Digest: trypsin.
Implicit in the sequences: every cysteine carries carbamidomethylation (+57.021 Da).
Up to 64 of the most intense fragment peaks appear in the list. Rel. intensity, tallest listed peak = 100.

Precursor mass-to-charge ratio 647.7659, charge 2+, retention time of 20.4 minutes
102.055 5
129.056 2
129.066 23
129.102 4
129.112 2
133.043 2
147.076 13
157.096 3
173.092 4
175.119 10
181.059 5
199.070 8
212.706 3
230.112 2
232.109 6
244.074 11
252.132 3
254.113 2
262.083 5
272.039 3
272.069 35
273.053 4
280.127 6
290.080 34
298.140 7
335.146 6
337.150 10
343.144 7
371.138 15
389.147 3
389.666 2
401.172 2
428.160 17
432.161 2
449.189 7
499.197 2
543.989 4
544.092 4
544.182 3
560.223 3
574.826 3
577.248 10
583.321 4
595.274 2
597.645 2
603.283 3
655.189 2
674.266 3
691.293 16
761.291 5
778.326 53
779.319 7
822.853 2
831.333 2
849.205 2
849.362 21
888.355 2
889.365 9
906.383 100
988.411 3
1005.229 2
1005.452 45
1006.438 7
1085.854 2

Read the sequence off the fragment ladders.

Precursor record: m/z 647.7659 | charge 2+ | neutral mass 1293.517 Da.

y series, read from the C-terminus, beginning at water plus a proton (19.018):
y1 175.119: +156.101 = R
y2 335.146: +160.027 = C(+57.02)
y3 449.189: +114.043 = N
y4 577.248: +128.059 = Q
y5 691.293: +114.045 = N
y6 778.326: +87.033 = S
y7 849.362: +71.036 = A
y8 906.383: +57.021 = G
y9 1005.452: +99.069 = V
Beyond the last y ion, up to the whole peptide (MH+): 289.07 = tentatively C(+57.02) + E, order unknown

b series, read from the N-terminus, starting from a proton (1.007):
b2 290.080: +289.073 = tentatively C(+57.02) + E, order unknown
b3 389.147: +99.067 = V

Combined: [gap 289.073]VGASNQNCR. These steps give only the mass of each gap.

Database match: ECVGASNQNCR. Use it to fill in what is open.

289.073: EC(+57.02), 289.073 by calculation
Calculated mass 1293.519 Da; observed 1293.517 Da.

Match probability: 99%
Identified fragments:
- 906.383: y8
- 778.326: y6
- 1005.452: y9
- 272.069: b2-18
- 290.080: b2
- 129.066: int. GA
- 849.362: y7
- 428.160: b4-18
- 691.293: y5
- 371.138: b3-18
- 175.119: y1
- 577.248: y4
- 889.365: y8-17
- 449.189: y3
- 335.146: y2
- 262.083: a2
- 761.291: y6-17
- 102.055: a1
- 129.102: int. VG-28
- 389.147: b3
- 157.096: int. VG
- 560.223: y4-17
- 674.266: y5-17
- 499.197: b5-18
- 432.161: y3-17
- 133.043: imm C(cam)
- 389.666: y6^2+
- 129.112: imm R